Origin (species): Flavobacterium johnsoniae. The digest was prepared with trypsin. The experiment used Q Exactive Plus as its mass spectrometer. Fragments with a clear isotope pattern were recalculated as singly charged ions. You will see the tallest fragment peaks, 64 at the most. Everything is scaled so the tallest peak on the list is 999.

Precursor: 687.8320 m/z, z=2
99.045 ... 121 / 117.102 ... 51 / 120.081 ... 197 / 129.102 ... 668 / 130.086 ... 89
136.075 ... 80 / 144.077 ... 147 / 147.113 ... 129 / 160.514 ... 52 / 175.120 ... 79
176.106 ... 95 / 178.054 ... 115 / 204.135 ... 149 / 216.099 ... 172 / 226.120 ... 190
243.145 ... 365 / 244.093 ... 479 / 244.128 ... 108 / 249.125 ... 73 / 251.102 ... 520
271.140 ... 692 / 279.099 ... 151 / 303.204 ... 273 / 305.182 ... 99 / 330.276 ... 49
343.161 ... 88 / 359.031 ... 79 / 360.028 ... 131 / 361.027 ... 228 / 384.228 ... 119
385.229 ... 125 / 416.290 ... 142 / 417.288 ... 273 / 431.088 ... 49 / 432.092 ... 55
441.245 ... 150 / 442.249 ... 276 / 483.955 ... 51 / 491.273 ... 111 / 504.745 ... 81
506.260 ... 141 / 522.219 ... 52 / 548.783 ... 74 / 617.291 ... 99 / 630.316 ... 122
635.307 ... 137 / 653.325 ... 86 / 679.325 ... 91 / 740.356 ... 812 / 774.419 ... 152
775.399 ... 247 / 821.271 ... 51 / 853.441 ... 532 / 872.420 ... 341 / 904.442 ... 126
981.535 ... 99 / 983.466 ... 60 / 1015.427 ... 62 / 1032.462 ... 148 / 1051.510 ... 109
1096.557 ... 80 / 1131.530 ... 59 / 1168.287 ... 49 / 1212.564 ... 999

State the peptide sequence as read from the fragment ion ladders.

Precursor: m/z 687.8320; charge: 2+; neutral mass: 1373.649 Da.

Start at 19.018 (water plus a proton) and follow the y series from the C-terminus:
y1 147.113: +128.095 = K
y2 204.135: +57.022 = G
y3 305.182: +101.047 = T
y5 506.260: +201.078 = tentatively N + S, order unknown
y6 653.325: +147.065 = F
y7 740.356: +87.031 = S
y8 853.441: +113.085 = L/I
y9 981.535: +128.094 = K
y10 1096.557: +115.022 = D
Beyond the last y ion, up to the whole peptide (MH+): 278.10 = tentatively D + Y, or F + M, order unknown

b ions: N-terminus first, starting mass one proton (1.007):
b2 279.099: +278.092 = tentatively D + Y, or F + M, or M + M(+15.99), order unknown
b4 522.219: +243.120 = tentatively D + K, or G + W, or R + S, order unknown
b5 635.307: +113.088 = L/I

What the steps support is [278.092]DKLSF[201.078]TGK; they leave the rest open. Any L could be I.

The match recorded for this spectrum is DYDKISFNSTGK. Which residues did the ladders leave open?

278.092: DY, 278.090 by calculation
201.078: NS, 201.075 by calculation
Total: 1373.646 Da calculated, 1373.649 Da from the precursor.

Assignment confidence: confident
Peak identities: 120.08 -> Imm-F, 129.10 -> y1-H2O, 130.09 -> y1-NH3, 136.08 -> Imm-Y, 147.11 -> y1, 204.14 -> y2, 251.10 -> a2, 279.10 -> b2, 305.18 -> y3, 491.27 -> y9²⁺, 506.26 -> y5, 522.22 -> b4, 548.78 -> y10²⁺, 617.29 -> b5-H2O, 630.32 -> y11²⁺, 635.31 -> b5, 653.33 -> y6, 679.33 -> precursor-NH3²⁺, 740.36 -> y7, 853.44 -> y8, 981.54 -> y9, 1096.56 -> y10